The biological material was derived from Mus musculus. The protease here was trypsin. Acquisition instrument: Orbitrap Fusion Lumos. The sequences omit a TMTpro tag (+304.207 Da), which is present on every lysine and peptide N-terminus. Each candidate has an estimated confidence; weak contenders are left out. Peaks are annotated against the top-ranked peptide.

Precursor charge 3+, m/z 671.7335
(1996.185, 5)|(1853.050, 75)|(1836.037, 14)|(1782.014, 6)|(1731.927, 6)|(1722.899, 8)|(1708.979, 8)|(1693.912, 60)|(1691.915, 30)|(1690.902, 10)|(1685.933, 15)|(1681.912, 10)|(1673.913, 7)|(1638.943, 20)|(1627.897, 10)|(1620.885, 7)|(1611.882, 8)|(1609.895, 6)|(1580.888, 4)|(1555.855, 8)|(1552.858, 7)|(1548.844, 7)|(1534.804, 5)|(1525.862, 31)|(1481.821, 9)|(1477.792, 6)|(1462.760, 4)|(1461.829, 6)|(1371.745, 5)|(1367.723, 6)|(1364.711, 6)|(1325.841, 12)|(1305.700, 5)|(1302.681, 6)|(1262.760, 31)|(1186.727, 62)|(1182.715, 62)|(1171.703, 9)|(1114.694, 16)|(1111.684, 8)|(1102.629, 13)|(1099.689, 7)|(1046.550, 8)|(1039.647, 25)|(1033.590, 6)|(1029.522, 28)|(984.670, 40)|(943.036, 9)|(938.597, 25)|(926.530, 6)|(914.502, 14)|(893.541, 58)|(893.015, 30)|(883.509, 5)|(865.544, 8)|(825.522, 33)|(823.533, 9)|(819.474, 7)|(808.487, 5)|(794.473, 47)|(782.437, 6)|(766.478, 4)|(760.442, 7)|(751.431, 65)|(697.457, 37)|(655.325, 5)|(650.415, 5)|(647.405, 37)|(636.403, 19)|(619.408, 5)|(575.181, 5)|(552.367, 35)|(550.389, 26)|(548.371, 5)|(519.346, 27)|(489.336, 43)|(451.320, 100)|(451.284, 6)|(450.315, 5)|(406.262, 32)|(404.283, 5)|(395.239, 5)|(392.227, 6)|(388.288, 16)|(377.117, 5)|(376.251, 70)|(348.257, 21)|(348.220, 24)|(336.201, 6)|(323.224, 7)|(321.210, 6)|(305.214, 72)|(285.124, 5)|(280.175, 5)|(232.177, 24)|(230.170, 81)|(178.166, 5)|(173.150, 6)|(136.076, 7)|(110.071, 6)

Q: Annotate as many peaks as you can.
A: 451.320 [y1 +K], 552.367 [y2 +T], 984.670 [y3 +K], 1099.689 [y4 +D], 1262.760 [y5 +Y], 819.474 [y8(2+) +LFD], 376.251 [b1 +A], 489.336 [b2 +L], 636.403 [b3 +F], 751.431 [b4 +D], 914.502 [b5 +Y], 1029.522 [b6 +D], 1461.829 [b7 +K], 348.257 [a1], 136.076 [imm(Y)], 305.214 [tag ion]

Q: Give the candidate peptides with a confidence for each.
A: {"ALFDYDKTK": "99%"}

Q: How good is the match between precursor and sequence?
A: The calculated m/z is 671.7327, so the error is +1.1 ppm.